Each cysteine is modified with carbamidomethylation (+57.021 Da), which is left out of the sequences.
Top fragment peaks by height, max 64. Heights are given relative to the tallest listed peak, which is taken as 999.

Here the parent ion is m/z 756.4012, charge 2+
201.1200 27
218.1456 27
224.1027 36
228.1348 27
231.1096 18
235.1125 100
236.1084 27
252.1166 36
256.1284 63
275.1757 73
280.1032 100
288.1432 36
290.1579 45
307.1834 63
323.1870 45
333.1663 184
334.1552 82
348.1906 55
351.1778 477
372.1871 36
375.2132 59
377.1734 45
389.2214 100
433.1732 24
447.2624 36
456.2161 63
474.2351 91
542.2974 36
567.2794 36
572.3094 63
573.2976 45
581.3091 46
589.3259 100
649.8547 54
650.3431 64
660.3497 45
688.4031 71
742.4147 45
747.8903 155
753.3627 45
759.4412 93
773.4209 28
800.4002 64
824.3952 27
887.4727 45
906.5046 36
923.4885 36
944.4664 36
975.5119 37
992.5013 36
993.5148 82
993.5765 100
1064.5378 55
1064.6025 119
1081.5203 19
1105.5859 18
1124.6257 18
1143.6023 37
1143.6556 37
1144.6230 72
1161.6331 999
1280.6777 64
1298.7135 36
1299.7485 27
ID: VNHPASFAVSLNGAK
Probability: 99%
Next best: none close
Modified residues: none | Elemental formula: C67H106N20O20 | Calculated mass: 1510.7892 Da | Cleavages seen: 9 of 14 | Measured neutral mass: 1510.788 Da | Residues the ladder does not order: V1-N2, P4-S6, S10-L11, A14-K15
Peak labels: y2 (218.1456) | y3 (275.1757) | y4 (389.2214) | y6 (589.3259) | y7 (688.4031) | y8 (759.4412) | y9 (906.5046) | y12 (1161.6331) | y12++ (581.3091) | y13++ (649.8547) | b3 (351.1778) | b7 (753.3627) | b8 (824.3952) | b9 (923.4885) | y2-NH3 (201.1200) | y4-NH3 (372.1871) | y6-NH3 (572.3094) | y8-NH3 (742.4147) | y10-H2O (975.5119) | y12-H2O (1143.6023) | y13-H2O (1280.6777) | b3-H2O (333.1663) | b3-NH3 (334.1552) | b10-H2O (992.5013) | b11-H2O (1105.5859) | a3 (323.1870) | p-NH3++ (747.8903) | internal-LN (228.1348) | internal-PAS (256.1284) | internal-PASFA (474.2351)

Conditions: The sample was obtained from Oncorhynchus mykiss. Protein digestion was performed with trypsin. Spectrometer: TripleTOF 5600.